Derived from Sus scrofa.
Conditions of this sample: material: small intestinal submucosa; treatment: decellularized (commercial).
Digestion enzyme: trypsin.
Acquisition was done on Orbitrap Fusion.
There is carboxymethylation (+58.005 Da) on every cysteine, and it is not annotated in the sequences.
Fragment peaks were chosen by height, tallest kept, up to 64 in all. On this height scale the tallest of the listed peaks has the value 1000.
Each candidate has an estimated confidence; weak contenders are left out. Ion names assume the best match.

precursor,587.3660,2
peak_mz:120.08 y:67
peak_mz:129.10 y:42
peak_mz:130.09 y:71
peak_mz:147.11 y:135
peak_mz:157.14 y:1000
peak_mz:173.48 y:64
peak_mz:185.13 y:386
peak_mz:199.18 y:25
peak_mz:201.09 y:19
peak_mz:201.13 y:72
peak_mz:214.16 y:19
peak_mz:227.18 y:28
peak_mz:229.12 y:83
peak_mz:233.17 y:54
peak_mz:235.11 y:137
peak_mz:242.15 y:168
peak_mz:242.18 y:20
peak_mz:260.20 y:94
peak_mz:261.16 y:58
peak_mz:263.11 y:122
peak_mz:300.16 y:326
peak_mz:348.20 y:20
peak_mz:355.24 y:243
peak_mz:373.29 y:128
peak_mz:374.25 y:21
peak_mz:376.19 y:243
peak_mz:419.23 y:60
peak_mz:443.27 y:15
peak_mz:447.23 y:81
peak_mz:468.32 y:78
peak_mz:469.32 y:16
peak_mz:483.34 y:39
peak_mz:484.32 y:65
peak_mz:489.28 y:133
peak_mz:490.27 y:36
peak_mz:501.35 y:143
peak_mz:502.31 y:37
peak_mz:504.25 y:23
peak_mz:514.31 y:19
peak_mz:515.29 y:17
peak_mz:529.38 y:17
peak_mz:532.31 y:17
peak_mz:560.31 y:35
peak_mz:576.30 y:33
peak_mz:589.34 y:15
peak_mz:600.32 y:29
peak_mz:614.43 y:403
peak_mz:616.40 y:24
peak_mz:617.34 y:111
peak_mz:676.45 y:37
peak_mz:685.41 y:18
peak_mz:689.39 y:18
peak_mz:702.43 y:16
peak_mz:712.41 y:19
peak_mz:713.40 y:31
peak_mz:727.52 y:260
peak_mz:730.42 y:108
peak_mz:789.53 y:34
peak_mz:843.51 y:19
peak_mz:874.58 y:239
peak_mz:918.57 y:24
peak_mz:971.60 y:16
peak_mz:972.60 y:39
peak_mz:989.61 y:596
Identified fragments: y1 = 147.11, y2 = 260.20, y3 = 373.29, y4 = 501.35, y5 = 614.43, y6 = 727.52, y7 = 874.58, y8 = 989.61, b2 = 185.13, b3 = 300.16, b4 = 447.23, b5 = 560.31, y1-18 = 129.10, y1-17 = 130.09, y4-18 = 483.34, y4-17 = 484.32, y8-18 = 971.60, a2 = 157.14, a4 = 419.23, internal IL-28 = 199.18, internal LD-28 = 201.13, internal LQ-28 = 214.16, internal IL = 227.18, internal LD = 229.12, internal FI-28 = 233.17, internal DF-28 = 235.11, internal LQ = 242.15, internal FI = 261.16, internal DF = 263.11, internal ILQ = 355.24, internal FIL = 374.25, internal LDF = 376.19, internal ILQI = 468.32, internal LDFI = 489.28, internal FILQ = 502.31, immonium F = 120.08
Likeliest peptide: ALDFILQIIK
ID confidence: 99%
Runners-up: none
Molecular formula: C57H96N12O14; Calculated monoisotopic mass: 1172.7169 Da; Precursor mass error: +0.5 ppm; Share of listed intensity explained: 87%; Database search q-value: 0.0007; Stretches of unproven order: A1-L2